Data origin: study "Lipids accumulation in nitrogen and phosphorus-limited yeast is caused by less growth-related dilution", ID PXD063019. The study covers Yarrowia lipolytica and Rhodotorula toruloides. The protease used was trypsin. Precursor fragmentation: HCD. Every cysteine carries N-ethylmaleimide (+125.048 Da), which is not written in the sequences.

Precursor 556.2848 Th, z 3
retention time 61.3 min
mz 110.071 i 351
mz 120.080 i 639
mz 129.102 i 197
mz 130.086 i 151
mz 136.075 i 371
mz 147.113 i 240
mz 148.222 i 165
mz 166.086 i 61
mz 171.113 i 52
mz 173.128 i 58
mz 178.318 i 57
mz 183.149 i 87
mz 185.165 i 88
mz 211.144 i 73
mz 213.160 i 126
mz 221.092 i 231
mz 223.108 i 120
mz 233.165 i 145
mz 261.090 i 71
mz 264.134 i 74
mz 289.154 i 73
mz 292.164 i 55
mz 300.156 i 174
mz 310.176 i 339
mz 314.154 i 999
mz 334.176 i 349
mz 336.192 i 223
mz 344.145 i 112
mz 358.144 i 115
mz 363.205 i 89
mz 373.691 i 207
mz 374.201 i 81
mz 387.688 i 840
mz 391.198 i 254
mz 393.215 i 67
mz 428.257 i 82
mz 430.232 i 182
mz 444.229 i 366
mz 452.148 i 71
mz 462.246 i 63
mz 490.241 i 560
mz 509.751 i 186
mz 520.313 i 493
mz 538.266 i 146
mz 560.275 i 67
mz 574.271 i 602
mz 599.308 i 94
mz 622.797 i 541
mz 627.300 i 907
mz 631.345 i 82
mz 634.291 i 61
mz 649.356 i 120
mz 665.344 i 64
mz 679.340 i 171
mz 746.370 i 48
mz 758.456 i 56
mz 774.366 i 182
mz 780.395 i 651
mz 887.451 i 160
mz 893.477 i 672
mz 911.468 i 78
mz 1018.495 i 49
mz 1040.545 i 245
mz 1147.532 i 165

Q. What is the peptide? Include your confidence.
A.
* RGFEHFIMEPLYK - high

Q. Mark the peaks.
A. y1 (147.113), y2 (310.176), y4 (520.313), y5 (649.356), y6 (780.395), y7 (893.477), y8 (1040.545), b4 (490.241), b5 (627.300), b5²⁺ (314.154), b6 (774.366), b6²⁺ (387.688), b7 (887.451), b7²⁺ (444.229), b8 (1018.495), b8²⁺ (509.751), b9 (1147.532), b9²⁺ (574.271), b10²⁺ (622.797), b11²⁺ (679.340), y1-H2O (129.102), y1-NH3 (130.086), y2-H2O (292.164), y5-H2O (631.345), a4 (462.246), a5 (599.308), a6 (746.370), int. PL-CO (183.149), int. PL (211.144), int. ME (261.090), int. MEP (358.144), Imm-H (110.071), Imm-F (120.080), Imm-Y (136.075)

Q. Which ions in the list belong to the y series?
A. y1, y2, y4, y5, y6, y7 and y8.

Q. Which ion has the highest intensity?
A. The ion b5²⁺ gives the peak at m/z 314.154; it corresponds to the first 5 residues (RGFEH), charge 2+.

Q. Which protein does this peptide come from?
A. RHTO0S09e07800g1_1 (RHTO0S_09e07800g, A0A061B441, Rhodotorula toruloides), residues 376 to 388; the same sequence is also encoded elsewhere (other genes: 2).